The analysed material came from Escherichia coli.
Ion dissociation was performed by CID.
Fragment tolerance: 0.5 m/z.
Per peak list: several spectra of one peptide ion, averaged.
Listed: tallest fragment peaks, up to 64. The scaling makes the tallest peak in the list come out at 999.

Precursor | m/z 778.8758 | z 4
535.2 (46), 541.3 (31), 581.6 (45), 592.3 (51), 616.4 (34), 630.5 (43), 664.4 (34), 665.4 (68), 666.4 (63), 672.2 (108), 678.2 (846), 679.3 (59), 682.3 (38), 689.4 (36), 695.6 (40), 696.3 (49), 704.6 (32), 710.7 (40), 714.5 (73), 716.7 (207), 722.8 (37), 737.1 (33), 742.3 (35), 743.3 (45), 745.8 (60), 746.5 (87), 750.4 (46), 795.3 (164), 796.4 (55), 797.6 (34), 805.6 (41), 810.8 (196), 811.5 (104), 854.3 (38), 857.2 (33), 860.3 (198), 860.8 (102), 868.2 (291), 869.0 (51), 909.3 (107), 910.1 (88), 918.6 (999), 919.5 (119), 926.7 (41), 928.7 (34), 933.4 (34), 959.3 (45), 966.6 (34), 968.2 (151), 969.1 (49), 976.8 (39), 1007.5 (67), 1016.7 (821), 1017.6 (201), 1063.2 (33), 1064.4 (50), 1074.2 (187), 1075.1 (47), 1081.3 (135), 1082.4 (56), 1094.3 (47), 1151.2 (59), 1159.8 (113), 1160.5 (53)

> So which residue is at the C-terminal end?
K, lysine.

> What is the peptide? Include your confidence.
ADNSM(ox)FIGNDPVTDETMITALNALTEGKK, very strong, 99%

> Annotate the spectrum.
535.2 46 b5
541.3 31 n/a
581.6 45 n/a
592.3 51 n/a
616.4 34 n/a
630.5 43 n/a
664.4 34 n/a
665.4 68 n/a
666.4 63 n/a
672.2 108 n/a
678.2 846 y19³⁺
679.3 59 n/a
682.3 38 b6
689.4 36 n/a
695.6 40 n/a
696.3 49 n/a
704.6 32 n/a
710.7 40 n/a
714.5 73 n/a
716.7 207 y20³⁺
722.8 37 n/a
737.1 33 n/a
742.3 35 n/a
743.3 45 n/a
745.8 60 n/a
746.5 87 y7
750.4 46 n/a
795.3 164 b7
796.4 55 b7 M+1
797.6 34 n/a
805.6 41 n/a
810.8 196 y15²⁺
811.5 104 n/a
854.3 38 n/a
857.2 33 n/a
860.3 198 y8 or y24³⁺
860.8 102 n/a
868.2 291 y16²⁺
869.0 51 n/a
909.3 107 y25³⁺ or y17-H2O²⁺
910.1 88 n/a
918.6 999 y17²⁺
919.5 119 n/a
926.7 41 n/a
928.7 34 n/a
933.4 34 n/a
959.3 45 n/a
966.6 34 n/a
968.2 151 y18²⁺
969.1 49 n/a
976.8 39 n/a
1007.5 67 n/a
1016.7 821 y19²⁺
1017.6 201 n/a
1063.2 33 n/a
1064.4 50 n/a
1074.2 187 y20²⁺
1075.1 47 n/a
1081.3 135 b10
1082.4 56 b10 M+1
1094.3 47 n/a
1151.2 59 n/a
1159.8 113 y22²⁺
1160.5 53 n/a

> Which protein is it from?
Biopolymer transport protein ExbD (exbD, P0ABV2), residues 70 to 98.

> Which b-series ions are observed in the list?
b5, b6, b7 and b10.